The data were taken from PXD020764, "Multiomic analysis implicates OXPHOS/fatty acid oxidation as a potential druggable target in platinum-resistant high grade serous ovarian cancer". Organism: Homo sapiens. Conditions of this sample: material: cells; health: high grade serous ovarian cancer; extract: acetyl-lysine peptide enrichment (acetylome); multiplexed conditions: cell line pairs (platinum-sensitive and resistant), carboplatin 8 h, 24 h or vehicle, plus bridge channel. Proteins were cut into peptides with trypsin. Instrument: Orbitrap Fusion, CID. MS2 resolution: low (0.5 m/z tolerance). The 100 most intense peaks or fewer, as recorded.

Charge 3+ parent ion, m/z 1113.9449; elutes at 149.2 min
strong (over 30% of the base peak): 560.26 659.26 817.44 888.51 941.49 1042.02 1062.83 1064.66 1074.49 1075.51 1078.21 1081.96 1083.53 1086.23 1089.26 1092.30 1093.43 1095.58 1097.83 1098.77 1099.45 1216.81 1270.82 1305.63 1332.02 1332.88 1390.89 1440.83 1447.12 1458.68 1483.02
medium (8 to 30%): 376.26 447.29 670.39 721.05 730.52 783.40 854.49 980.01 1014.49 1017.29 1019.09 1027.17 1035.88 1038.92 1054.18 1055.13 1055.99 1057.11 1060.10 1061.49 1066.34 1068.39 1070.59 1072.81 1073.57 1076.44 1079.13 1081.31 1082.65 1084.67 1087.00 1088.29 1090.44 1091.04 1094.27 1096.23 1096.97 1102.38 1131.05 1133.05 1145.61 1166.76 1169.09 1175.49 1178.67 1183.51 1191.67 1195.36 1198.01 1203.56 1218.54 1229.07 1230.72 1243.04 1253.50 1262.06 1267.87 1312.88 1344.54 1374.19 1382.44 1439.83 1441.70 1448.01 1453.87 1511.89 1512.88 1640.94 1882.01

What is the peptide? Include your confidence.
(+229.16)-QAQILASEAEK(+42.01)AEQINQAAGEASAVLAK(+229.16), probability 0.99

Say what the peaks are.
b25(2+) (1390.89), b18(2+) (1097.83), b7 or b15(2+) (941.49), b17(2+) (1062.83), y3 (560.26), b27(2+) (1483.02), b11 (1440.83), y9 (1074.49), b26(2+) (1447.12), y7 (888.51), b23(2+) (1305.63), y6 (817.44), y4 (659.26), y9 iso1 (1075.51), y11 (1216.81), y13 (1458.68), b6 (854.49), y1 (376.26), y2 (447.29), y10 (1145.61), y12 (1344.54), b8 (1070.59), b15 (1882.01), b12 (1511.89), b22(2+) (1262.06), b5 (783.40), b12 iso1 (1512.88), y8 (1017.29), y18(2+) (1035.88), b11 iso1 (1441.70), b4 (670.39), b13 (1640.94), b11(2+) (721.05), y5 (730.52)

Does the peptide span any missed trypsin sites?
No, none.

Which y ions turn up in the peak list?
y1, y2, y3, y4, y5, y6, y7, y8, y9, y10, y11, y12, y13 and y18.

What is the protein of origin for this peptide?
Stomatin-like protein 2, mitochondrial (STOML2, Q9UJZ1), residues 223 to 250.

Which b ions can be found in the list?
b4, b5, b6, b8, b11, b12, b13, b15, b17, b18, b22, b23, b25, b26 and b27.